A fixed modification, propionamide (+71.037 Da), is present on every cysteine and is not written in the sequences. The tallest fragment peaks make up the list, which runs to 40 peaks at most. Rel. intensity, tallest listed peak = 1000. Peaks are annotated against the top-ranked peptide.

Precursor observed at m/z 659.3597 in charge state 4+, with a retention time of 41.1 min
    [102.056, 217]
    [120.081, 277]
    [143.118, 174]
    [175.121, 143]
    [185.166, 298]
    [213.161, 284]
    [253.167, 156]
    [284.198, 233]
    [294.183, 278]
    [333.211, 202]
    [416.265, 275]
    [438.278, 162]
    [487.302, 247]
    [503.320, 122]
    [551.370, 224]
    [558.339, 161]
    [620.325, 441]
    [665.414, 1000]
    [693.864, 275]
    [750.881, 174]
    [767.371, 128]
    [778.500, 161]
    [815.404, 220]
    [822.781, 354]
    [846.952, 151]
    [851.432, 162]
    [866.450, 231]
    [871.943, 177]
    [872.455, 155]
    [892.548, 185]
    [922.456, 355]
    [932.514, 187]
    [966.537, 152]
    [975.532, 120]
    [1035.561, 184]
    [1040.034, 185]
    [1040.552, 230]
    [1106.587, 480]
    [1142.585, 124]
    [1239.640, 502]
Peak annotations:
y2+ 294.183
y6+ 767.371
y7+ 866.450
y9+ 1142.585
y10+ 1239.640
y10++ 620.325
y11++ 693.864
y12++ 750.881
y13++ 815.404
y14++ 871.943
b4+ 438.278
b5+ 551.370
b6+ 665.414
b6++ 333.211
b7+ 778.500
b8+ 892.548
b9++ 503.320
b18++ 1035.561
b2-NH3+ 253.167
b3-H2O++ 175.121
int LV-CO 185.166
int LV 213.161
Imm-E 102.056
Imm-F 120.081
Peptide candidates:
1. LRPALNINLENFPYLVSDRDFK (0.99)
Modified residues: none | Elemental formula: C121H188N32O34 | Theoretical neutral mass: 2633.3966 Da | Precursor mass error: +5.0 ppm

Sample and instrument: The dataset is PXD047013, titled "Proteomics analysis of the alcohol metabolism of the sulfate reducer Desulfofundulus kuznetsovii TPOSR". The material is from Desulfofundulus sp. TPOSR. Recorded for this sample: strain: TPOSR (DSM 110707); genome: GCF_011393055.1; material: cells; treatment: lactate (20 mM) as electron donor; time: mid-exponential phase. Digestion enzyme: trypsin. Measured on Orbitrap Exploris 480 (HCD).